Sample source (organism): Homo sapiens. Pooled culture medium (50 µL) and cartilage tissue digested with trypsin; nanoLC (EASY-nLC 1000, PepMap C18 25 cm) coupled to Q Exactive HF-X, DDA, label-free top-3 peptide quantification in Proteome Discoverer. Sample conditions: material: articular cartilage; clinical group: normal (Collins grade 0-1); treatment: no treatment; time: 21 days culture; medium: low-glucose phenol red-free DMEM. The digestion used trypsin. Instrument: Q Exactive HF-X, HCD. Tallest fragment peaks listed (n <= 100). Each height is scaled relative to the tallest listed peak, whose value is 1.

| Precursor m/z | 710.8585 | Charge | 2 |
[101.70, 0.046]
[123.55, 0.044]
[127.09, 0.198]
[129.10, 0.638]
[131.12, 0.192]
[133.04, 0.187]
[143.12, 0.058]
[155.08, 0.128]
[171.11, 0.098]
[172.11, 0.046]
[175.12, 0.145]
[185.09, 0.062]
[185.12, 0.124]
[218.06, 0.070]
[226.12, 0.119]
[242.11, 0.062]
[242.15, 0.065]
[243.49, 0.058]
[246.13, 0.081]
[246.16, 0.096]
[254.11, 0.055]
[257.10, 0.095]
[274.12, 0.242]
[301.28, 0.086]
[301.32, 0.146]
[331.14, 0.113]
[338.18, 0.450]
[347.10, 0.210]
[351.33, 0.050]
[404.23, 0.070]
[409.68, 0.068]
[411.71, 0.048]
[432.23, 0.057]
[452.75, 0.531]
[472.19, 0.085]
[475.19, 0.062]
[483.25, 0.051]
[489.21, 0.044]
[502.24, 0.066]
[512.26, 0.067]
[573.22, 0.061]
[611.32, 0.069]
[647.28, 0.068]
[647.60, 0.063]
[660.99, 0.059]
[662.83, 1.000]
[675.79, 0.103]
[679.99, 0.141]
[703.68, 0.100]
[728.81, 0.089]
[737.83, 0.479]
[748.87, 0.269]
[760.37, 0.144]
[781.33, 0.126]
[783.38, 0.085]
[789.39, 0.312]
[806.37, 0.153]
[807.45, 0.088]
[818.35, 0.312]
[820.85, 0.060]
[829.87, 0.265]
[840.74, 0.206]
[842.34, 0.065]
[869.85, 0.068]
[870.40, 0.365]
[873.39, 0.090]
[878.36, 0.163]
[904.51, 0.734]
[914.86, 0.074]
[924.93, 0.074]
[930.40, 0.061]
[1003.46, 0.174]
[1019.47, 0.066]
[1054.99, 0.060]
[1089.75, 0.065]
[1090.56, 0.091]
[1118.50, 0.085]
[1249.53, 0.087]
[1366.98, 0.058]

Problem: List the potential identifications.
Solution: VAC(cam)GEPPVVEHAR
Assignment confidence: 99%
Runners-up: n/a

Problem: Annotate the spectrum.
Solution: 904.51 -> y(8), 452.75 -> y(8)^2+, 133.04 -> immonium C(cam), 175.12 -> y(1), 331.14 -> b(3), 171.11 -> b(2), 246.16 -> y(2), 1090.56 -> y(10), 807.45 -> y(7), 404.23 -> y(7)^2+, 611.32 -> y(5), 512.26 -> y(4), 143.12 -> a(2)

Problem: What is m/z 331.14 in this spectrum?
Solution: You are looking at b(3) at m/z 331.14, which corresponds to the first 3 residues (VAC), charge 1+.

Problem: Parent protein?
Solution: Aggrecan core protein (ACAN, P16112), residues 2445 to 2457.

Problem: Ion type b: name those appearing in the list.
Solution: b2 and b3.